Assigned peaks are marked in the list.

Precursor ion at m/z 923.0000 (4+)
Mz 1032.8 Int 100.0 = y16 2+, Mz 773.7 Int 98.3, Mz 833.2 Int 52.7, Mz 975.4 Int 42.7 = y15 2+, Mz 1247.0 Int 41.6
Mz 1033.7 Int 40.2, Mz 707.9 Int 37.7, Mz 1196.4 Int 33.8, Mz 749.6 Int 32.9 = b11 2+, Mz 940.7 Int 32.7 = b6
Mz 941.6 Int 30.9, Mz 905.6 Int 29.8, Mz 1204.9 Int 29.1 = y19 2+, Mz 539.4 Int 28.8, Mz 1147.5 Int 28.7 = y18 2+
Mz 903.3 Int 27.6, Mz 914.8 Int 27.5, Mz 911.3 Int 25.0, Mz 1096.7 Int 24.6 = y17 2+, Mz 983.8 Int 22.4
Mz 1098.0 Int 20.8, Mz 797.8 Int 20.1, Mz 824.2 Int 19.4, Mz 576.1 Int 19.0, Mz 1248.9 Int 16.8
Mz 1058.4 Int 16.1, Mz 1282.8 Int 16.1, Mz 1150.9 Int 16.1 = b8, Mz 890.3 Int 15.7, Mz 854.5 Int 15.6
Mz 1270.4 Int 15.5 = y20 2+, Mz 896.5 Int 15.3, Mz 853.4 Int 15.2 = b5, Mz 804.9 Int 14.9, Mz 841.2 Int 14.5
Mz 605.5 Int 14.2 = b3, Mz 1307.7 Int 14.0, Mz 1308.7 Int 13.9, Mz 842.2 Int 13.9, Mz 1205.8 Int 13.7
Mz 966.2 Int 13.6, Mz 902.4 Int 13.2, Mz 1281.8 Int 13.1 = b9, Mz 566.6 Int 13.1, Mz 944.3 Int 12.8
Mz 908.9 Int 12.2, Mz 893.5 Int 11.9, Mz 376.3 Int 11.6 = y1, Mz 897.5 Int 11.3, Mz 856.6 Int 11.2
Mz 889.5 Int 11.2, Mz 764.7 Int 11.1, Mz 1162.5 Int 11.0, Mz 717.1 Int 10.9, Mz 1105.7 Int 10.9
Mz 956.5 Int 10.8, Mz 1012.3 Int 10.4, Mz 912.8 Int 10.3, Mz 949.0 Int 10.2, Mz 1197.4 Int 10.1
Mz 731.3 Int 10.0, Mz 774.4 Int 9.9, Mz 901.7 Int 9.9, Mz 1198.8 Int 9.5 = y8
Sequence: [TMT6plex]-YLVTFSPLMDTQDDPQAIIIWDILTGHK[TMT6plex]
Confidence: firm
PTMs: a TMT 6/10/11-plex tag on the N-terminus and a TMT 6/10/11-plex tag on K28
Chemical formula: C165[13C]8H268N36[15N]2O48S
Share of listed intensity explained: 28%
Cleavages seen: 11 of 27
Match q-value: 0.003
Protein match: Eukaryotic translation initiation factor 3 subunit B (EIF3B, P55884)
Location: 387-414
Protein's organism: Homo sapiens
Precursor neutral mass: 3687.971 Da
Order not shown by the fragments: Y1-V3, T4-F5, P7-L8, D14-I20, W21-H27

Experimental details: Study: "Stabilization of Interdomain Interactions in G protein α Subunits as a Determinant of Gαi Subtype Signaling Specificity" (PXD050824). This sample is of Homo sapiens origin. Proteolysis: trypsin. Acquisition: CID on Orbitrap Fusion. Fragment masses are of low resolution, good to about 0.5 m/z.